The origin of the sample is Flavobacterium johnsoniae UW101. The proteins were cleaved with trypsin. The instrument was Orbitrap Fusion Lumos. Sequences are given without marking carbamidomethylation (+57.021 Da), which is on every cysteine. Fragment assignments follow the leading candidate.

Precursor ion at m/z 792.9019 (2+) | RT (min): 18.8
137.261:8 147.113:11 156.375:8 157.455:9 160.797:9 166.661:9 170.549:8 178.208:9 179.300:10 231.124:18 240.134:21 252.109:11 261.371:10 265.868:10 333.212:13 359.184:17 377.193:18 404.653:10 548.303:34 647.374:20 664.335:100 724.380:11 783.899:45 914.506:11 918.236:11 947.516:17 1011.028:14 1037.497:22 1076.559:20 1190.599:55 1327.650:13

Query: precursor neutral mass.
The expression (m/z − 1.00728) × 2 evaluates to 1583.789 Da.

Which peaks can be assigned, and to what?
ion	m/z
y1	147.11
y3	333.21
y5	548.30
y6	647.37
y9	947.52
y10	1076.56
y11	1190.60
y12	1327.65
y12++	664.34
b9	1037.50
b2-H2O	240.13
b3-H2O	377.19
prec-H2O++	783.90
int(HN)	252.11

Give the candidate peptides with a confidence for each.
* EKHNESNVVTNSVK - 99%

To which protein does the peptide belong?
Uncharacterized protein (Fjoh_0601, A5FMD1), residues 1226 to 1239.